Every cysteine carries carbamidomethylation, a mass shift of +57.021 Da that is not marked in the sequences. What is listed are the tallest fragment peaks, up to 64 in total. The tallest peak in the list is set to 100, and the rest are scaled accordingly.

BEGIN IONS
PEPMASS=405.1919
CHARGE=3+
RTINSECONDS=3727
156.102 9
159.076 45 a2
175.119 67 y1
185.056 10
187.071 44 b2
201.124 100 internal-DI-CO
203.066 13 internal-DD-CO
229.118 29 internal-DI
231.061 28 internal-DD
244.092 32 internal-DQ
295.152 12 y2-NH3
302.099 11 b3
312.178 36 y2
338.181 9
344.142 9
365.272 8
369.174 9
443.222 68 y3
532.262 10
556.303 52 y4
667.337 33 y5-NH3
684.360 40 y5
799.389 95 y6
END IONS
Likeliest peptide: ADDIDQLMHR (0.99)
Elemental formula: C49H80N16O18S | Theoretical neutral mass: 1212.5557 Da | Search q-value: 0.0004

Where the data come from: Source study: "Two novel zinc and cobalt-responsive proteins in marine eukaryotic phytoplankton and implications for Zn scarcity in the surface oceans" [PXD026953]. The study asks how marine diatoms respond at the proteome level to scarce zinc and cobalt, and identifies two Zn/Co responsive proteins (ZCRP-A and ZCRP-B). In this dataset, Thalassiosira pseudonana cultures grown with added zinc (no cobalt) or with a range of added cobalt (no zinc) were analysed by label-free global proteomics. Sample conditions: organism: Thalassiosira pseudonana; strain: CCMP1335; material: whole cells; treatment: cobalt added (no zinc); time: log phase; medium: EDTA-buffered trace metal seawater medium. The sample was digested using trypsin. The instrument in this experiment was Q Exactive.